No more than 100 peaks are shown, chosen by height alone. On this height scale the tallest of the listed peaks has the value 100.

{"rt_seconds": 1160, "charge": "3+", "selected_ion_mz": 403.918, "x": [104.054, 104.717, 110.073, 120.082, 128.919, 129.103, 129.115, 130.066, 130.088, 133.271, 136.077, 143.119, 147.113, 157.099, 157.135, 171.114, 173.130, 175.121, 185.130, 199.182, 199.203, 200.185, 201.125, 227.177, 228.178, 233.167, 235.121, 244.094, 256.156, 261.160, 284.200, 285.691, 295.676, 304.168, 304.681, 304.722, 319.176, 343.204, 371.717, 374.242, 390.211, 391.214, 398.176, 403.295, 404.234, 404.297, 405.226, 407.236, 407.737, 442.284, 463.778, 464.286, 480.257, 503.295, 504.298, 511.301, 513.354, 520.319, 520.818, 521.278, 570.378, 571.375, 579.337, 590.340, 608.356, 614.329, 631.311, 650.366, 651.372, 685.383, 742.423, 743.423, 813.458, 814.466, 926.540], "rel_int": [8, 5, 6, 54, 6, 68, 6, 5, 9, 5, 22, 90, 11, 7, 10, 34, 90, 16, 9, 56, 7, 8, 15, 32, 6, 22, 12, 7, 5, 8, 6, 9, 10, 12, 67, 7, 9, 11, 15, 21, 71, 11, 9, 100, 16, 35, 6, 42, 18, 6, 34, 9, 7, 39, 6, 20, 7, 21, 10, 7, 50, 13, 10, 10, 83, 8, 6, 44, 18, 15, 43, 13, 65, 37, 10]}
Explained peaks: y1+ (147.113), y4+ (513.354), y5+ (570.378), y5++ (285.691), y6++ (343.204), y7+ (742.423), y7++ (371.717), y8+ (813.458), y8++ (407.236), y9+ (926.540), y9++ (463.778), y10++ (520.319), b2+ (171.114), b3+ (284.200), y1-H2O+ (129.103), y1-NH3+ (130.088), a2+ (143.119), int. AGD (244.094), imm. R (129.115), y8++ 13C (407.737), y10++ 13C (520.818), y7+ 13C (743.423), y8+ 13C (814.466)
Peptide matches:
1. AVLLAGDGPIRK, 0.99
PTMs: none
Chemical formula: C54H96N16O15
Calculated mass: 1208.7241 Da
Explained intensity: 36%
Backbone bonds with an ion: 8 of 11
Precursor neutral mass: 1208.732 Da
Residues the ladder does not order: A1-V2, P9-R11

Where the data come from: Experimental condition: material: cells; genotype: wild type; treatment: electron donor: methanol; dose: 20 mM; medium: sulfate basal medium with cobalt and vitamin B12; time: mid-exponential phase. Proteins were subjected to digestion with trypsin. Measured on Orbitrap Exploris 480 (HCD).